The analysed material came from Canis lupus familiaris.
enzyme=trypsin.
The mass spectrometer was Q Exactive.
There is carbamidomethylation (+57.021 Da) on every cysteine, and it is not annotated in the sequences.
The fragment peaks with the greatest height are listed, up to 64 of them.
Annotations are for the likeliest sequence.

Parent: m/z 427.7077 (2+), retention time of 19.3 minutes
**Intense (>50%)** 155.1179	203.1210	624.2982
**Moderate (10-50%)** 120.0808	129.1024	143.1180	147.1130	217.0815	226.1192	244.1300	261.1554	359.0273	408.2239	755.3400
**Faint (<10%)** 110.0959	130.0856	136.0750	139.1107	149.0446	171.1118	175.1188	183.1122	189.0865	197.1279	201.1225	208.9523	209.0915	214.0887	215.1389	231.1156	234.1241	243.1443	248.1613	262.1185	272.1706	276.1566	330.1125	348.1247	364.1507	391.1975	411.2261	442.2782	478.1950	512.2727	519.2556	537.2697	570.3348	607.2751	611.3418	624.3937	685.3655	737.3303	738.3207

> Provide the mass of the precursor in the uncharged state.
Neutral mass: 853.401 Da; formula: (m/z − 1.00728) × 2.

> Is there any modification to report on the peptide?
None to report.

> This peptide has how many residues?
The peptide is 7 residues long.

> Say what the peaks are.
ion	m/z
y1	147.11
y2	261.16
y3	408.22
y4	537.27
y5	624.30
y6	755.34
b2	231.12
y1-H2O	129.10
y1-NH3	130.09
y2-H2O	243.14
y2-NH3	244.13
y3-NH3	391.20
y4-H2O	519.26
y5-NH3	607.28
y6-H2O	737.33
y6-NH3	738.32
a2	203.12
int. SE-CO	189.09
int. SE	217.08
int. FN-CO	234.12
int. FN	262.12
int. MSE-H2O	330.11
int. MSE	348.12
int. SEF	364.15
int. SEFN	478.20
Imm-F	120.08

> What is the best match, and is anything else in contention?
VMSEFNK 0.99

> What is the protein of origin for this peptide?
CD63 antigen (CD63, A0A8C0RX07), residues 433 to 439.

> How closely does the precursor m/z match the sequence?
Computed m/z 427.7075, giving +0.5 ppm error.

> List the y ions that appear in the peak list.
y1, y2, y3, y4, y5 and y6.